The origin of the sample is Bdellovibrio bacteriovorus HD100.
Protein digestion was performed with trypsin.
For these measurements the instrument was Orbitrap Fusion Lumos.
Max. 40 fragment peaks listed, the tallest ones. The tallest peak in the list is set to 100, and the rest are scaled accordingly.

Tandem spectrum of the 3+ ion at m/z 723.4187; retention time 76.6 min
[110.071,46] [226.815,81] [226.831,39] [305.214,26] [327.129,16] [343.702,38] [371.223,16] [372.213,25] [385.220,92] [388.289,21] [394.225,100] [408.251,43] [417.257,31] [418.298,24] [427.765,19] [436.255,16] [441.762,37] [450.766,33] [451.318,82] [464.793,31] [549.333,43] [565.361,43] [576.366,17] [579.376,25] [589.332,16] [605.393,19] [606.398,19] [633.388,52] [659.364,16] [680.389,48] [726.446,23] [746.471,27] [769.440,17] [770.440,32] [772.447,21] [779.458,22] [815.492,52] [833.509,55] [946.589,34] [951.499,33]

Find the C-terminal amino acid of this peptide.
That is lysine (K).

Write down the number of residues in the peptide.
16 residues.

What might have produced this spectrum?
1) [TMTpro]-IGTGISLVATGDVDNK[TMTpro] (almost certain, 99%)

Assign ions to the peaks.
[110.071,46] [none] [226.815,81] [none] [226.831,39] [none] [305.214,26] [tag ion] [327.129,16] [none] [343.702,38] [none] [371.223,16] [none] [372.213,25] [none] [385.220,92] [none] [388.289,21] [none] [394.225,100] [none] [408.251,43] [none] [417.257,31] [none] [418.298,24] [b1] [427.765,19] [none] [436.255,16] [none] [441.762,37] [none] [450.766,33] [none] [451.318,82] [y1] [464.793,31] [none] [549.333,43] [none] [565.361,43] [y2] [576.366,17] [b3] [579.376,25] [none] [589.332,16] [none] [605.393,19] [a4] [606.398,19] [none] [633.388,52] [b4] [659.364,16] [y10-H2O^2+] [680.389,48] [y3] [726.446,23] [none] [746.471,27] [b5] [769.440,17] [none] [770.440,32] [none] [772.447,21] [none] [779.458,22] [y4] [815.492,52] [b6-H2O] [833.509,55] [b6] [946.589,34] [b7] [951.499,33] [y6]

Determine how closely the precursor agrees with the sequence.
The m/z calculates to 723.4188, so the error is -0.1 ppm.

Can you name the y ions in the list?
y1, y2, y3, y4 and y6.

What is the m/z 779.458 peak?
The ion at m/z 779.458 is y4, corresponding to the last 4 residues (VDNK), charge 1+.